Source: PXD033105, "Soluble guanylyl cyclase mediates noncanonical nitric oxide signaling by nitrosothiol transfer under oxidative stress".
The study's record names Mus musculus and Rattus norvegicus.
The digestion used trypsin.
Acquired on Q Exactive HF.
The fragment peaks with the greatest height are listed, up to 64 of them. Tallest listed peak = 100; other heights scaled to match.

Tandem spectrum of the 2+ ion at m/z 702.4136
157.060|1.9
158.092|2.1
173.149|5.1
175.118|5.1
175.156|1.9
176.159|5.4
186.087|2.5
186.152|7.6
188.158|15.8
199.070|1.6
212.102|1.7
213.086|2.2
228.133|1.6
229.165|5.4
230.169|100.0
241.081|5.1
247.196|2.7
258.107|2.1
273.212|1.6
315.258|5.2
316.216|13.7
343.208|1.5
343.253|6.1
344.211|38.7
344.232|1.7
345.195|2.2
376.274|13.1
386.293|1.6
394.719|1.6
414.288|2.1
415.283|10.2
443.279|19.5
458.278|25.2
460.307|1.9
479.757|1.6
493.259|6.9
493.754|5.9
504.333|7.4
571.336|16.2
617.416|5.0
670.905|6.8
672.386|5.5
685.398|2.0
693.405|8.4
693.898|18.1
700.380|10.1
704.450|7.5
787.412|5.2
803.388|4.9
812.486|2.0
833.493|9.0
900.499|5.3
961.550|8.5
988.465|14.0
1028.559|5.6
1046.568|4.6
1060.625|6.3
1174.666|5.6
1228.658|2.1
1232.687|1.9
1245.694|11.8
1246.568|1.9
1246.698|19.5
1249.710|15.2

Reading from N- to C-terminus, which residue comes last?
It is lysine (K).

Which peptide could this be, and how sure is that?
[TMT6plex]-NVQESLQK[TMT6plex]
ID confidence: secure, 99%
Not ruled out: none in contention

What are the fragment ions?
y1 376.27, y2 504.33, y3 617.42, y4 704.45, y5 833.49, y6 961.55, y7 1060.63, b1 344.21, b2 443.28, b3 571.34, b4 700.38, b5 787.41, b6 900.50, b7 1028.56, a1 316.22, a2 415.28, a4 672.39, p-H2O++ 693.41, p-NH3++ 693.90, intact tag 230.17